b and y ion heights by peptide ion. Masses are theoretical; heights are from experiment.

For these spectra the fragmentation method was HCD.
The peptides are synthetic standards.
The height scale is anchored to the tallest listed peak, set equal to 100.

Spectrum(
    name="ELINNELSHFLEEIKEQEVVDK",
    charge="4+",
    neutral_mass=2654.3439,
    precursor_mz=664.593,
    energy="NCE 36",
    peaks=[(147.11, 64.01, "y1"), (243.13, 60.99, "b2"), (262.14, 100.00, "y2"), (361.21, 54.98, "y3"), (460.28, 28.00, "y4"), (487.76, 23.00, "y8(2+)"), (544.30, 18.99, "y9(2+)"), (581.64, 8.00, "y14(3+)"), (589.32, 22.00, "y5"), (610.65, 7.00, "y15(3+)"), (673.35, 17.00, "y11(2+)"), (717.38, 40.99, "y6"), (729.37, 12.00, "y18(3+)"), (729.89, 9.00, "y12(2+)"), (767.39, 9.00, "y19(3+)"), (803.42, 18.01, "y13(2+)"), (846.42, 71.00, "y7"), (871.95, 23.00, "y14(2+)"), (915.47, 40.99, "y15(2+)"), (972.01, 16.00, "y16(2+)"), (974.52, 46.00, "y8"), (1036.53, 7.00, "y17(2+)"), (1087.60, 13.00, "y9"), (1093.55, 8.00, "y18(2+)"), (1098.54, 8.00, "b18(2+)"), (1150.57, 9.00, "y19(2+)"), (1197.59, 13.00, "b10"), (1216.64, 13.00, "y10"), (1345.68, 8.00, "y11"), (1458.77, 10.00, "y12"), (1605.84, 8.00, "y13")]
)

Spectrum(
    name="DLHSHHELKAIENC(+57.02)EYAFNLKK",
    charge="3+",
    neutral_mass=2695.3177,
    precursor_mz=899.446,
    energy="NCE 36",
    peaks=[(147.11, 31.01, "y1"), (229.12, 5.00, "b2"), (275.21, 64.99, "y2"), (364.17, 11.00, "b6(2+)"), (366.18, 100.00, "b3"), (388.29, 21.00, "y3"), (428.69, 37.01, "b7(2+)"), (453.21, 33.01, "b4"), (485.23, 18.01, "b8(2+)"), (502.33, 27.00, "y4"), (549.28, 38.99, "b9(2+)"), (584.80, 62.01, "b10(2+)"), (586.79, 4.00, "y9(2+)"), (590.27, 23.00, "b5"), (641.34, 18.01, "b11(2+)"), (643.81, 2.00, "y10(2+)"), (649.40, 20.00, "y5"), (705.86, 18.99, "b12(2+)"), (708.33, 3.00, "y11(2+)"), (720.44, 24.00, "y6"), (727.33, 24.00, "b6"), (762.88, 8.00, "b13(2+)"), (800.40, 2.00, "y13(2+)"), (842.90, 8.00, "b14(2+)"), (856.37, 37.99, "b7"), (864.44, 5.00, "y14(2+)"), (883.50, 26.00, "y7"), (907.42, 15.00, "b15(2+)"), (969.45, 33.01, "b8"), (988.95, 8.00, "b16(2+)"), (1012.55, 11.00, "y8"), (1024.47, 13.00, "b17(2+)"), (1054.04, 6.00, "y17(2+)"), (1097.55, 9.00, "b9"), (1098.00, 6.00, "b18(2+)"), (1122.57, 4.00, "y18(2+)"), (1155.02, 7.00, "b19(2+)"), (1166.08, 5.00, "y19(2+)"), (1168.59, 3.00, "b10"), (1172.58, 12.00, "y9"), (1211.57, 2.00, "b20(2+)"), (1281.67, 3.00, "b11"), (1286.62, 11.00, "y10"), (1415.66, 4.00, "y11")]
)

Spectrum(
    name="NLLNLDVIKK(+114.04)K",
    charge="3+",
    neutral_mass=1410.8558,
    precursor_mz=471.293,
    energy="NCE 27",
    peaks=[(147.11, 3.00, "y1"), (228.13, 22.00, "b2"), (341.22, 6.00, "b3"), (365.25, 3.00, "y5(2+)"), (389.25, 4.00, "y2"), (422.77, 2.00, "y6(2+)"), (479.31, 10.00, "y7(2+)"), (517.35, 5.00, "y3"), (536.33, 35.01, "y8(2+)"), (592.87, 100.00, "y9(2+)"), (630.43, 7.00, "y4"), (649.41, 7.00, "y10(2+)"), (729.50, 5.00, "y5"), (844.53, 12.00, "y6"), (957.61, 5.00, "y7")]
)

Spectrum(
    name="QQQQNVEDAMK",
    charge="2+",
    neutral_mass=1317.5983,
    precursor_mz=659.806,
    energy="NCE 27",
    peaks=[(147.11, 55.57, "y1"), (257.12, 52.78, "b2"), (278.15, 33.33, "y2"), (349.19, 36.11, "y3"), (385.18, 27.78, "b3"), (464.22, 41.67, "y4"), (593.26, 77.78, "y5"), (692.33, 50.00, "y6"), (806.37, 100.00, "y7"), (934.43, 61.13, "y8"), (1062.49, 58.35, "y9")]
)

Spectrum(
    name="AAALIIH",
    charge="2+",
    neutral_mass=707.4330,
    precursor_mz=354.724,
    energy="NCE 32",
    peaks=[(143.08, 37.99, "b2"), (156.08, 100.00, "y1"), (214.12, 6.00, "b3"), (248.17, 1.00, "y4(2+)"), (269.16, 45.00, "y2"), (382.24, 15.00, "y3"), (495.33, 10.00, "y4"), (566.37, 7.00, "y5"), (637.40, 1.00, "y6")]
)